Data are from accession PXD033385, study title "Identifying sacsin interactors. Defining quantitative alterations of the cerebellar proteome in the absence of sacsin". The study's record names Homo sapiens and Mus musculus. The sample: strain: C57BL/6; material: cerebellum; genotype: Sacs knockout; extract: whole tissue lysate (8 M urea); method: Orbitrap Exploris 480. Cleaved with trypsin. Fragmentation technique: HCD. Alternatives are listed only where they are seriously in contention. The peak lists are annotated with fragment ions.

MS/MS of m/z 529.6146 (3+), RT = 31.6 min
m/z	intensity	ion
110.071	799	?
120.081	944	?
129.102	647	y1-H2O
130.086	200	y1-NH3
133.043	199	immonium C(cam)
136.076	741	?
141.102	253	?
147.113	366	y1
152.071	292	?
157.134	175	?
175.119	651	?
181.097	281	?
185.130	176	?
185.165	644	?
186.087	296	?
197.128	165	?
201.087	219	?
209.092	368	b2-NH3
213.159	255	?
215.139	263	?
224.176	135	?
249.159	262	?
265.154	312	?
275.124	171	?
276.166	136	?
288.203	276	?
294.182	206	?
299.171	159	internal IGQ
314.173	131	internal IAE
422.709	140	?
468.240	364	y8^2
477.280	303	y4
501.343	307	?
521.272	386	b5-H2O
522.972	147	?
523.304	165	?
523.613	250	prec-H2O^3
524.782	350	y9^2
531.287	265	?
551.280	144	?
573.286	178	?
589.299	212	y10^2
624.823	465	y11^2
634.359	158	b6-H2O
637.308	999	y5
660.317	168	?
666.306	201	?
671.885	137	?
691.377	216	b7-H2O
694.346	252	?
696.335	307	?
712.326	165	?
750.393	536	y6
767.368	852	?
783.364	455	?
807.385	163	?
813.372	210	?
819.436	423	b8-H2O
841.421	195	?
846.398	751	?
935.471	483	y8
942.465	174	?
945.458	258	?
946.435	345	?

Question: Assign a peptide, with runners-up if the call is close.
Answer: QPIAEIGQIC[Carbamidomethyl]SSRK - 99%

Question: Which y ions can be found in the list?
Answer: y1, y4, y5, y6, y8, y9, y10 and y11.

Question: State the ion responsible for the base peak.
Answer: m/z: 637.308 | Ion: y5 | Description: the last 5 residues (CSSRK), charge 1+

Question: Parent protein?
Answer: Cysteine desulfurase (Nfs1, Q9Z1J3, Mus musculus), residues 215 to 228.